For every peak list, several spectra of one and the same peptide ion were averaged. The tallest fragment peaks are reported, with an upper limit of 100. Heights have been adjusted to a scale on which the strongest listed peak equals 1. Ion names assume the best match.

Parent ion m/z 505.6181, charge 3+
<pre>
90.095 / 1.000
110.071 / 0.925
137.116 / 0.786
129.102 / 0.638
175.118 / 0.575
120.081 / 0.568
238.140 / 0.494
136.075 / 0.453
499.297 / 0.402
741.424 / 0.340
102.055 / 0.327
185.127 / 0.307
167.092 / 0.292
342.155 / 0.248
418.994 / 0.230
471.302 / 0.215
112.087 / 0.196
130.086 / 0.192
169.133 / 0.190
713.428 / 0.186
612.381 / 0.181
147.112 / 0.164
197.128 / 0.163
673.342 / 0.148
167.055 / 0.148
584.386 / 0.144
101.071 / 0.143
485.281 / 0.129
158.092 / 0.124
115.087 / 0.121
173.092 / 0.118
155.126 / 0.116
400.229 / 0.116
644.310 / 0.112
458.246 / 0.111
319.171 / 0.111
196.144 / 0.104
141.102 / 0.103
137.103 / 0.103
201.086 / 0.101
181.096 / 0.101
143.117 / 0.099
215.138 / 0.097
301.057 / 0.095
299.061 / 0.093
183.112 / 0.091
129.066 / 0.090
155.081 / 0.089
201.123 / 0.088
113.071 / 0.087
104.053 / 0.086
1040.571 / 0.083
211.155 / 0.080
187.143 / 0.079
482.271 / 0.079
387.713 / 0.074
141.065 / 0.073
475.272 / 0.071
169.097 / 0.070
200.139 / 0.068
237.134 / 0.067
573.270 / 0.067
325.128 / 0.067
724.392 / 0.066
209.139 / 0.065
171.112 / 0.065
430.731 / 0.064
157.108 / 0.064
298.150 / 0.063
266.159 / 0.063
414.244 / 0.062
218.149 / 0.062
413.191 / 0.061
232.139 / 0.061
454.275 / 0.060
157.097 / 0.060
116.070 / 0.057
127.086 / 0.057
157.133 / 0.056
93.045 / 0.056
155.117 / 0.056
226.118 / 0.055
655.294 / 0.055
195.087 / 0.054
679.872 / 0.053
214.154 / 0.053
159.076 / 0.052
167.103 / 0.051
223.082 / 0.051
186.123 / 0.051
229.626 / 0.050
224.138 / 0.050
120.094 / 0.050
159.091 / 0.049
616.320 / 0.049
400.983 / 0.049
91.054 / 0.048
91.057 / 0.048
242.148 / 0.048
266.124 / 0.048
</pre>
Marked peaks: 175.118: y1; 120.081: b2-NH3++; 238.140: y4++; 499.297: b5; 741.424: b7; 102.055: immonium E; 471.302: a5; 112.087: immonium R-NH3; 713.428: a7; 612.381: b6; 584.386: a6; 158.092: y1-NH3; 400.229: b4; 644.310: y6-NH3; 458.246: y4-NH3; 1040.571: b10; 482.271: b5-NH3; 387.713: y7++; 475.272: y4; 573.270: y5-NH3; 724.392: b7-NH3; 157.108: y1-H2O; 454.275: b9-H2O++; 679.872: y13++; 229.626: y4-NH3++
Possible sequences: {"RVSGVIEIADGSRR": 0.99}
PTMs: none; Chemical formula: C62H111N23O21; Calculated monoisotopic mass: 1513.8325 Da; Matched intensity: 32%; Cleavages seen: 7 of 13; Protein: Protein SopB (sopB, P62558); Protein's organism: Escherichia coli

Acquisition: The sample was prepared from Escherichia coli. Dissociation method: HCD.